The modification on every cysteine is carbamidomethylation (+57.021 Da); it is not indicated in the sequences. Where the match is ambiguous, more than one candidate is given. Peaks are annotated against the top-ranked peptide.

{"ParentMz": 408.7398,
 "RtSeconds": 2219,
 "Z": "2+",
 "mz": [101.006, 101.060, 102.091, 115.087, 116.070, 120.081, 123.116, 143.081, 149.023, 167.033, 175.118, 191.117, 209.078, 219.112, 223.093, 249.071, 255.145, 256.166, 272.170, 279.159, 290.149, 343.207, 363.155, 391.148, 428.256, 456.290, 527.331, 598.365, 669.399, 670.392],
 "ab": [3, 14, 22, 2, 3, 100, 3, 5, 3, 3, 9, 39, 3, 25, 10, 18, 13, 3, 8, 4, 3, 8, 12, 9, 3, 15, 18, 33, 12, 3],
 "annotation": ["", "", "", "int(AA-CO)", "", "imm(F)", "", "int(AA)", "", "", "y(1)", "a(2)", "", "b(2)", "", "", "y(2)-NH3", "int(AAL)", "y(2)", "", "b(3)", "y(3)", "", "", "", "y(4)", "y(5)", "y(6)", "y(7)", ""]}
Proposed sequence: FAAALAPR, 0.99
Mods: none; Error: -0.4 ppm; Intensity explained: 72%; Backbone bonds with an ion: 7 of 7; Neutral mass: 815.465 Da

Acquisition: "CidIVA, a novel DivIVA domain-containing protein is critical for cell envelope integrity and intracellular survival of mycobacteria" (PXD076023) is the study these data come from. Protease for the digest: trypsin. Measured on orbitrap (HCD).